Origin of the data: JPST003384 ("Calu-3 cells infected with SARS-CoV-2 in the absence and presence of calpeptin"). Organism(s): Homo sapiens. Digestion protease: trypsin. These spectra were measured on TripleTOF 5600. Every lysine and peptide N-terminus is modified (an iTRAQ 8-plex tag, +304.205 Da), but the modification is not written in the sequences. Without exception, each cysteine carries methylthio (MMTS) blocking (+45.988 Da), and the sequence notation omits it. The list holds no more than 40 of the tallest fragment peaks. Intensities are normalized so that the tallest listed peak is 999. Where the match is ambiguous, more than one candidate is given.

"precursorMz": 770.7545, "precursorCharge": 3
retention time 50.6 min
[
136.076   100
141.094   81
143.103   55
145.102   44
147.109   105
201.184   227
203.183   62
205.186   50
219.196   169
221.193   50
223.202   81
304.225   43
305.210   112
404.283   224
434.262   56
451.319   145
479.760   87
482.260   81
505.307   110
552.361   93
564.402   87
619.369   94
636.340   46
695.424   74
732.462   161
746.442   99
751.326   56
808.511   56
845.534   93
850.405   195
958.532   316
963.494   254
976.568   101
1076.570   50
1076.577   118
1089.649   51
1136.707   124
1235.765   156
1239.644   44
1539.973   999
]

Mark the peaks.
m/z 451.319: y1 +K
m/z 552.361: y2 +T
m/z 746.442: y4 +GH
m/z 958.532: y6 +PD
m/z 479.760: y6 2+
m/z 434.262: b1 +E
m/z 850.405: b5
m/z 963.494: b6 +L
m/z 1076.577: b7 +I
m/z 1239.644: b8 +Y
m/z 136.076: imm(Y)
m/z 305.210: tag ion

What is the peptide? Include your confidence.
EAPCVLIYIPDGHTK
Estimated confidence: secure, 99%
Alternative assignments: none in contention

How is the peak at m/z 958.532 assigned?
m/z 958.532 represents y6, namely the last 6 residues (PDGHTK), charge 1+.